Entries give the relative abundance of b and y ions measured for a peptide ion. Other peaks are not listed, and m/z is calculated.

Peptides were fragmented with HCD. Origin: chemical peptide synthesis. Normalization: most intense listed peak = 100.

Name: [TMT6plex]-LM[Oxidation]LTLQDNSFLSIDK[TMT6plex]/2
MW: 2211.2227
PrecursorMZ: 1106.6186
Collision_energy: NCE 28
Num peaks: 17
343.254 20 b1
376.276 100 y1
490.290 15 b2
491.303 30 y2
603.374 10 b3
604.387 15 y3
691.419 25 y4
704.421 15 b4
804.503 10 y5
817.505 15 b5
945.564 10 b6
951.571 5 y6
1038.603 5 y7
1060.591 25 b7
1152.646 25 y8
1267.673 10 y9
1395.732 5 y10

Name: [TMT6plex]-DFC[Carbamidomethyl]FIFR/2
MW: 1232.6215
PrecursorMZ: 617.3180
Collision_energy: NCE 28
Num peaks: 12
175.119 100 y1
322.187 8 y2
345.197 63 b1
435.271 5 y3
492.266 8 b2
582.340 9 y4
652.296 29 b3
742.370 10 y5
799.365 55 b4
889.439 37 y6
912.449 68 b5
1059.517 31 b6

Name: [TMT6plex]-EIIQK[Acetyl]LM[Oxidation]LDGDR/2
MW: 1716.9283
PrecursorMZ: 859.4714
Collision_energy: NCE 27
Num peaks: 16
175.119 34 y1
347.167 100 y3
359.213 28 b1
472.297 23 b2
498.818 6 b6^2
585.381 26 b3
713.440 15 b4
722.314 8 y6
835.398 11 y7
883.545 22 b5
996.629 20 b6
1133.562 8 y9
1143.665 7 b7
1246.646 10 y10
1359.730 7 y11
1371.776 19 b9